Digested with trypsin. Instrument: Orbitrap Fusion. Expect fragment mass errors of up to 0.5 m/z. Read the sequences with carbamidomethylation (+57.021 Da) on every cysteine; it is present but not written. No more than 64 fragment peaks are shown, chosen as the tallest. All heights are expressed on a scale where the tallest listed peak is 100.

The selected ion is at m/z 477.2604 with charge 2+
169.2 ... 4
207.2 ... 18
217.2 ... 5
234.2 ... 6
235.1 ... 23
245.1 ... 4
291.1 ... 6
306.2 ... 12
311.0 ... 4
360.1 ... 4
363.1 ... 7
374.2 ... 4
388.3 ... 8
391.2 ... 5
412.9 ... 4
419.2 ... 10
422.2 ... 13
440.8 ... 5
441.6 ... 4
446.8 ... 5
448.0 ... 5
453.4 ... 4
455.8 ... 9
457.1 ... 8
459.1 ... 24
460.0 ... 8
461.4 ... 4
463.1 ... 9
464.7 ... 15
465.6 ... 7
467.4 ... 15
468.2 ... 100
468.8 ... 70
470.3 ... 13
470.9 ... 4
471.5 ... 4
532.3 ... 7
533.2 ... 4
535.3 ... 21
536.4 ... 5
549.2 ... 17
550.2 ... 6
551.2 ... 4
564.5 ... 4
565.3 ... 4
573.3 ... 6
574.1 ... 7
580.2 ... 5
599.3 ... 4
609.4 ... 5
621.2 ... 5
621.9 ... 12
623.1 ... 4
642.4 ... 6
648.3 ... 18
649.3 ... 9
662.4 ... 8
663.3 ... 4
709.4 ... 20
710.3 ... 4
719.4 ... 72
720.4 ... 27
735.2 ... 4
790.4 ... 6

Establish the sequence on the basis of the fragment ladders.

Taking the precursor at m/z 477.2604 with its charge of 2+, we get a neutral mass of 952.506 Da.

For the y series, read from the C-terminus and start from water plus a proton (19.018):
y? 291.1: +272.1 = a gap of unknown composition
y? 422.2: +131.1 = M
y? 535.3: +113.1 = L/I
y? 648.3: +113.0 = L/I
y? 719.4: +71.1 = A
y? 790.4: +71.0 = A
Last y ion to MH+: 163.1 = Y

The b ladder begins at 1.007 (a proton) and is read from the N-terminus:
b2 235.1: +234.1 = a gap, perhaps A + Y, or F + S, or H + P, or M(+15.99) + S
b3 306.2: +71.1 = A
b4 419.2: +113.0 = L/I
b5 532.3: +113.1 = L/I

The steps fix YAALLM[gap 272.1], where a mass stands for residues that they leave open. Each L may be isoleucine.

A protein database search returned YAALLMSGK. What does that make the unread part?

272.1: SGK, 272.148 by calculation
Its calculated mass is 952.505 Da, and the precursor gives 952.506.

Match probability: 0.98
Ions assigned: y3 (291.1) | y4 (422.2) | y5 (535.3) | y6 (648.3) | y7 (719.4) | y8 (790.4) | b2 (235.1) | b3 (306.2) | b4 (419.2) | b5 (532.3) | b2-H2O (217.2) | a2 (207.2) | a4 (391.2) | parent-H2O^2+ (468.2) | y5 13C (536.4) | y6 13C (649.3) | y7 13C (720.4)